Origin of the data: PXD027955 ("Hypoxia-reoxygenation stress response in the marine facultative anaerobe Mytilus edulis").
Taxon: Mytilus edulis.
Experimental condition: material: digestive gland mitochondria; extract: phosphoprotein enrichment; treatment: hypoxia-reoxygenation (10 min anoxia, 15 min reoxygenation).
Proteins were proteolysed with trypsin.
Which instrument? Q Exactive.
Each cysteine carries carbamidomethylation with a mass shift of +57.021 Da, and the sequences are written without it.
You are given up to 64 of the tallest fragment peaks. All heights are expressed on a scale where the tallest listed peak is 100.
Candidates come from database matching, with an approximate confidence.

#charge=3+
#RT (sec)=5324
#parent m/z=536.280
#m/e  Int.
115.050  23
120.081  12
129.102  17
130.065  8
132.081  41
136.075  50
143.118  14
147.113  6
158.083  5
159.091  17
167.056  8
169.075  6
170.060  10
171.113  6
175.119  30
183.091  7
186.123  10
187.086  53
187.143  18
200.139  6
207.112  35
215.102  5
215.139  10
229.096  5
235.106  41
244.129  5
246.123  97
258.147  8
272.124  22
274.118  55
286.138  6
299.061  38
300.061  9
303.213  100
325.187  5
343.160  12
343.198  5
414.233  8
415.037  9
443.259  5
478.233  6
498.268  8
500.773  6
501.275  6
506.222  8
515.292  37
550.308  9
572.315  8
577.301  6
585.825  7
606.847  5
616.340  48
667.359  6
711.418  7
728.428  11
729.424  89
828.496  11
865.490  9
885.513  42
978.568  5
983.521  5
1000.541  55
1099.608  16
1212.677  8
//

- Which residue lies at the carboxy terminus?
  Arginine, written R.

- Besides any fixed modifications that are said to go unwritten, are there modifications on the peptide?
  No reportable modification.

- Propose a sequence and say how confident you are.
  1. SWYAVDGVLTPDKR	99%

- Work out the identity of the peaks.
  136.075 [imm(Y)], 143.118 [int AV-CO], 159.091 [imm(W)], 171.113 [int AV], 175.119 [y1], 187.143 [int LT-CO], 207.112 [int YA-CO], 215.102 [int VD], 215.139 [int LT], 235.106 [int YA], 244.129 [int DK], 246.123 [a2], 258.147 [y4++], 272.124 [int VDG], 274.118 [b2], 286.138 [int AVD], 303.213 [y2], 343.160 [int AVDG], 443.259 [y8++], 498.268 [y4-NH3], 500.773 [y9++], 501.275 [y9++ M+1], 515.292 [y4], 550.308 [y10++], 585.825 [y11++], 616.340 [y5], 667.359 [y12++], 711.418 [y6-H2O], 729.424 [y6], 828.496 [y7], 885.513 [y8], 983.521 [y9-NH3], 1000.541 [y9], 1099.608 [y10]

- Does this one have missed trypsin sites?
  Cleavage did not occur after K13; the total is 1.

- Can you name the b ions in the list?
  b2.